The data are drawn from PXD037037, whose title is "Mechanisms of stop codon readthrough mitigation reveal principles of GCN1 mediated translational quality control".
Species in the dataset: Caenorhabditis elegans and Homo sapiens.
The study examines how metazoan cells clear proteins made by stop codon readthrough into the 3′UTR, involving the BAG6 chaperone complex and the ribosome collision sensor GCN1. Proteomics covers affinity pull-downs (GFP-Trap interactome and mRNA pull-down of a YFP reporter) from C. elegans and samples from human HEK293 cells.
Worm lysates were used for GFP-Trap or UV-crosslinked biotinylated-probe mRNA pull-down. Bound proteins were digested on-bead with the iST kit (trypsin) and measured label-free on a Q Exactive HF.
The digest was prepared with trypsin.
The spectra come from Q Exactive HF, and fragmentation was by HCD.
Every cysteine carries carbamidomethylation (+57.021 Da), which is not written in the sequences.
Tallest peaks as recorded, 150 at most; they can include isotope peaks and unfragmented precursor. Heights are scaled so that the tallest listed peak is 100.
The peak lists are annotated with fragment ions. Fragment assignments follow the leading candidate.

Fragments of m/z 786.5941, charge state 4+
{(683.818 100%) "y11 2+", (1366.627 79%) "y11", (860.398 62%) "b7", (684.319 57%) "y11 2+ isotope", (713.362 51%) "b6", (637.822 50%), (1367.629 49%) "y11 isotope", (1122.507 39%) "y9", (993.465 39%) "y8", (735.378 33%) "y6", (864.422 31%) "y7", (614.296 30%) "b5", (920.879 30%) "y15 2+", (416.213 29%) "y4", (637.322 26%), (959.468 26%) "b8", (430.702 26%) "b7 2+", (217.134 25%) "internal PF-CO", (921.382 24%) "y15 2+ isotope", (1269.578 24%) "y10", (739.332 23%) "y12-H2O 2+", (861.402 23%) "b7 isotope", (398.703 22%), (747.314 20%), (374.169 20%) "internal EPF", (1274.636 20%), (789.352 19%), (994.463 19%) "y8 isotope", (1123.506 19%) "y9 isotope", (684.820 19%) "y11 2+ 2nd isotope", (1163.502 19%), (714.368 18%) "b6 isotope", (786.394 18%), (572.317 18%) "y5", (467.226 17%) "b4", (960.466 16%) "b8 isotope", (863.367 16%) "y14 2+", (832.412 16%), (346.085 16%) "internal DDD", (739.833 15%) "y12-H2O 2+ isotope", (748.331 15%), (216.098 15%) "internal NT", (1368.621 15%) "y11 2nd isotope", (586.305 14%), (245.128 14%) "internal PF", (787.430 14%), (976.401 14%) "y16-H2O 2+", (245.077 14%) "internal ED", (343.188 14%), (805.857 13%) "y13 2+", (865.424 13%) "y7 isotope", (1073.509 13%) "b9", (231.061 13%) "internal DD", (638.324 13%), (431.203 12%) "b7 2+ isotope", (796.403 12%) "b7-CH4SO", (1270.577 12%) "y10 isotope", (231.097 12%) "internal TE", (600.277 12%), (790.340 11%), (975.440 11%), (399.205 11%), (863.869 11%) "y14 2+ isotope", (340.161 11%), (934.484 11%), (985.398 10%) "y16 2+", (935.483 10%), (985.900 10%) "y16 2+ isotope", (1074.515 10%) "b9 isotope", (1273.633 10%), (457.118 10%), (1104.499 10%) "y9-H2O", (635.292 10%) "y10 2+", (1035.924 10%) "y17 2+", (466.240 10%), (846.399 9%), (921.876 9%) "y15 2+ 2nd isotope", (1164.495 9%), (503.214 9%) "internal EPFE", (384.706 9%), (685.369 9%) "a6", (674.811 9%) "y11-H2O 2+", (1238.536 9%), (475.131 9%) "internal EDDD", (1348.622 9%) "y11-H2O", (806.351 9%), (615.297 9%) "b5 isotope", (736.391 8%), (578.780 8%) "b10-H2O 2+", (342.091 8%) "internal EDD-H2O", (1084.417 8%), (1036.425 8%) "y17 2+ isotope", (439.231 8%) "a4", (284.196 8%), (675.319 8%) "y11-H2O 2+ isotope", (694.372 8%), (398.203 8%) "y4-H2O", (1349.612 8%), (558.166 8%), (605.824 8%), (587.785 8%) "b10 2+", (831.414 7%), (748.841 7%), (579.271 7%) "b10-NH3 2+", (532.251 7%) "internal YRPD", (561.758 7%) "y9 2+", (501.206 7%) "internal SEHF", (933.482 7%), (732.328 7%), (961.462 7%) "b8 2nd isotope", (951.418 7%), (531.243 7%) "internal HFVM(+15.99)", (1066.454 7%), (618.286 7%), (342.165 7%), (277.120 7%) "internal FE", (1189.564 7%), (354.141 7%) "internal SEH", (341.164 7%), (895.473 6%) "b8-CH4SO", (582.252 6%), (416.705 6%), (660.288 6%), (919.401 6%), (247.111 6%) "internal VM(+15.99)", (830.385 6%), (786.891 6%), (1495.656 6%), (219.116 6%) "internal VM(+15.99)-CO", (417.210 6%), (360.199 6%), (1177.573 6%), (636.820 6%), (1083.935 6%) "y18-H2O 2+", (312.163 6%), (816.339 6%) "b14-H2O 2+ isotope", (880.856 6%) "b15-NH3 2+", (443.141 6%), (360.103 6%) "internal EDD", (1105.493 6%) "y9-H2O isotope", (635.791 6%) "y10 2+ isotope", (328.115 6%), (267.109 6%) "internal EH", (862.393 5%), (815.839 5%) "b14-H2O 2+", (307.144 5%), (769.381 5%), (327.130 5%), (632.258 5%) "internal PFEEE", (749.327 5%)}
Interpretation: LSEHFVM(+15.99)VNTEDDDEPFEEEYRPDGK
Match confidence: 99%
Close rivals: none in contention
Mods: oxidation on M7
Precursor error: +3.9 ppm
Intensity explained: 69%
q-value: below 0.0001
Protein match: Thioredoxin domain-containing protein (txdc-12.1, Q9NA78)
Residues: 87-112
Species: Caenorhabditis elegans
Observed mass: 3142.347 Da
Stretches of unproven order: L1-H4, D14-E15, P23-K26